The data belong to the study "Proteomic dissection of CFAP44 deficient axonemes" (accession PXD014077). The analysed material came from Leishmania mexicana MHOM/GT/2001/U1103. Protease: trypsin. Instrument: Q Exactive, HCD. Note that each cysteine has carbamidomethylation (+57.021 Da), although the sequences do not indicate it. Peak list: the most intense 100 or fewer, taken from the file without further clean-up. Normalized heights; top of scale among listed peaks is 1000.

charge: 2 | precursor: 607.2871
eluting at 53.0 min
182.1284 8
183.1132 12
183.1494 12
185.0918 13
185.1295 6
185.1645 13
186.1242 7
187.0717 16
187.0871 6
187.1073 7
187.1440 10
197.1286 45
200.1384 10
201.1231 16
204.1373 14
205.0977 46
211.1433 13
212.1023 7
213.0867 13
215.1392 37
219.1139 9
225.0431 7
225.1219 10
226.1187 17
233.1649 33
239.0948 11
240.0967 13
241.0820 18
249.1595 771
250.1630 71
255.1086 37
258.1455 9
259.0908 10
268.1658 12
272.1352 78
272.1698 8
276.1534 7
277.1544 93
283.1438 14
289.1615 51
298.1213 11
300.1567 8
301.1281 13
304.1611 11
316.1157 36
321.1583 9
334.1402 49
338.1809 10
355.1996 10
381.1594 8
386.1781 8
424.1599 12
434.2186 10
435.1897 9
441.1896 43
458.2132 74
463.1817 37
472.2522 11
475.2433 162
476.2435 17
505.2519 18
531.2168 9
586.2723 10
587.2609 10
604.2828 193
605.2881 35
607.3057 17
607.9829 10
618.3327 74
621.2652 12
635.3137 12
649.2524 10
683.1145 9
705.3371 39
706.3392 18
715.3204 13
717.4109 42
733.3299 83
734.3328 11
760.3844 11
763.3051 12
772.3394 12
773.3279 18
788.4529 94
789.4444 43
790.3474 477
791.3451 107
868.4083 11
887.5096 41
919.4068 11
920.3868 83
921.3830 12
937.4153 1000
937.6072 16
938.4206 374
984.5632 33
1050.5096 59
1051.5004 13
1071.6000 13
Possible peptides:
* YIFGEEWNR | 0.99
Theoretical neutral mass: 1212.5564 Da | Precursor mass error: +2.7 ppm | Share of listed intensity explained: 77% | Bond coverage: 6 of 8 | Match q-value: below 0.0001 | From protein: PDZ domain-containing protein (LMXM_12_1120, E9AP12) | Residues: 619-627 | Taxon: Leishmania mexicana | Measured neutral mass: 1212.560 Da | Order taken from the database: Y1-I2, N8-R9
Ions assigned: 289.1615: y(2), 475.2433: y(3), 604.2828: y(4), 733.3299: y(5), 790.3474: y(6), 937.4153: y(7), 277.1544: b(2), 272.1352: y(2)-NH3, 458.2132: y(3)-NH3, 586.2723: y(4)-H2O, 587.2609: y(4)-NH3, 715.3204: y(5)-H2O, 772.3394: y(6)-H2O, 773.3279: y(6)-NH3, 919.4068: y(7)-H2O, 920.3868: y(7)-NH3, 249.1595: a(2), 187.0717: internal GE, 205.0977: internal FG, 241.0820: internal EE-H2O, 259.0908: internal EE, 301.1281: internal WN, 316.1157: internal GEE, 334.1402: internal FGE, 463.1817: internal FGEE, 250.1630: a(2) isotope, 476.2435: y(3) isotope, 605.2881: y(4) isotope, 734.3328: y(5) isotope, 791.3451: y(6) isotope, 921.3830: y(7)-NH3 isotope, 938.4206: y(7) isotope